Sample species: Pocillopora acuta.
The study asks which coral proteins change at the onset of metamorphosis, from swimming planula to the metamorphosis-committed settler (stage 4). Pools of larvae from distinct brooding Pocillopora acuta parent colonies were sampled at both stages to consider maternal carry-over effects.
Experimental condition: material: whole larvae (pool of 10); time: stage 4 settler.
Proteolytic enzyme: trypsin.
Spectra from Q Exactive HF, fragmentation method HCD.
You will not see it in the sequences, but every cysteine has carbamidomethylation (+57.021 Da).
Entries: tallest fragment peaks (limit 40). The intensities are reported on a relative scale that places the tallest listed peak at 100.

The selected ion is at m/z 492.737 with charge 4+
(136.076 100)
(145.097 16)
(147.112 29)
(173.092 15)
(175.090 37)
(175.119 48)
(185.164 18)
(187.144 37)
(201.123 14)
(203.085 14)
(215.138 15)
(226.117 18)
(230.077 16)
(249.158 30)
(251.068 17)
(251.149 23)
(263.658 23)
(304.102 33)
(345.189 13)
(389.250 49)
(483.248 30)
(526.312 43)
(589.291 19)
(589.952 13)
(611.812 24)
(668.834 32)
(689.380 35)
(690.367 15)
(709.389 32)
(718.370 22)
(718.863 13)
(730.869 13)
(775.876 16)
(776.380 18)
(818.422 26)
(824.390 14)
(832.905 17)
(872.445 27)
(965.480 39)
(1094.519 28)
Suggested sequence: MATNDVNKEFEYHTIR, firm, 99%
Modifications: none; Elemental formula: C85H130N24O28S; Calculated mass: 1966.9207 Da; Neutral mass: 1966.919 Da; Order not fixed by the main ion series: M1-A2, T14-I15
Peak annotations: 136.076 Imm-Y; 145.097 internal AT-CO; 173.092 internal AT; 175.090 a2; 175.119 y1; 187.144 internal TI-CO; 203.085 b2; 215.138 internal TI; 230.077 internal ND; 263.658 y4 2+; 345.189 y5 2+; 389.250 y3; 483.248 y7 2+; 526.312 y4; 589.291 y14 3+; 611.812 y9 2+; 668.834 y10 2+; 689.380 y5; 718.370 y11 2+; 775.876 y12 2+; 776.380 y12 2+ isotope; 818.422 y6; 824.390 y13-NH3 2+; 832.905 y13 2+; 965.480 y7; 1094.519 y8